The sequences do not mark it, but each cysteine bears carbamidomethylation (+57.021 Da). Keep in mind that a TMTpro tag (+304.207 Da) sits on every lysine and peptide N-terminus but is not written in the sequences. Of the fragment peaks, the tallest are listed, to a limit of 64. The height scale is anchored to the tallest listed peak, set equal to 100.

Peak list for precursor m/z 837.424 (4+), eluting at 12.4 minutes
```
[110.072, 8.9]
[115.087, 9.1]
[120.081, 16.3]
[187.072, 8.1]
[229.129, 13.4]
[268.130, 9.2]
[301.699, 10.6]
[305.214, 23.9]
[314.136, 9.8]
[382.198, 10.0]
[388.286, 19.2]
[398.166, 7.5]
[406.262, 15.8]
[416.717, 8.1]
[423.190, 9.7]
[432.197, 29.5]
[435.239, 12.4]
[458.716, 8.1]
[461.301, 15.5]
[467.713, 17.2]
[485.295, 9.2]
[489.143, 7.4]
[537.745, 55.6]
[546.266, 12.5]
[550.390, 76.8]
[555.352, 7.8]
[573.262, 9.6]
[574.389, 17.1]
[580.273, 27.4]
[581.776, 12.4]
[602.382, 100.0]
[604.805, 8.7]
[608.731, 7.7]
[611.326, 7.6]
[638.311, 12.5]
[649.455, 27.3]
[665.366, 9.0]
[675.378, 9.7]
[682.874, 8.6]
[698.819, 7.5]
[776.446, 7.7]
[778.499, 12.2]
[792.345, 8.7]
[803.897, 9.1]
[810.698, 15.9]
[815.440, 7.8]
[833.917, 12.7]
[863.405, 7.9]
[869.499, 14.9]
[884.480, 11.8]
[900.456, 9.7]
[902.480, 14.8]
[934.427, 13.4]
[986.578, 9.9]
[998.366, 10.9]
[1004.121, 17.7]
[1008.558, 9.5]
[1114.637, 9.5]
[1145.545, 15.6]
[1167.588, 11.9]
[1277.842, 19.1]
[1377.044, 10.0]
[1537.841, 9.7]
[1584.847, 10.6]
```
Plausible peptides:
1. TPVPSTVQANTFEFADAEEDDEVKV (fairly high, 90%)
PTMs: only the fixed ones
Matched intensity: 37%
Bond coverage: 8 of 24
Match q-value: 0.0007
Species: Homo sapiens
Residues the ladder does not order: P2-V3, P4-V7, A9-E19, K24-V25
Fragment assignments: 550.390 y2, 649.455 y3, 778.499 y4, 1008.558 y6, 406.262 b1, 602.382 b3, 986.578 b7, 1114.637 b8, 485.295 b2-H2O, 869.499 b6-H2O, 574.389 a3, 489.143 int(EEDD), 776.446 int(DEVK), 120.081 imm F, 305.214 tag ion

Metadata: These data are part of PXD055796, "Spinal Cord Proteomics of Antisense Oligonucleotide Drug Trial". Taxonomy: Homo sapiens. Conditions of this sample: run type: fraction series; material: spinal cord tissue; extract: high-pH reversed-phase peptide fraction; fraction: 54. Digestion of the proteins employed trypsin. The fragmentation method was HCD, and the measurements were made on Orbitrap Astral.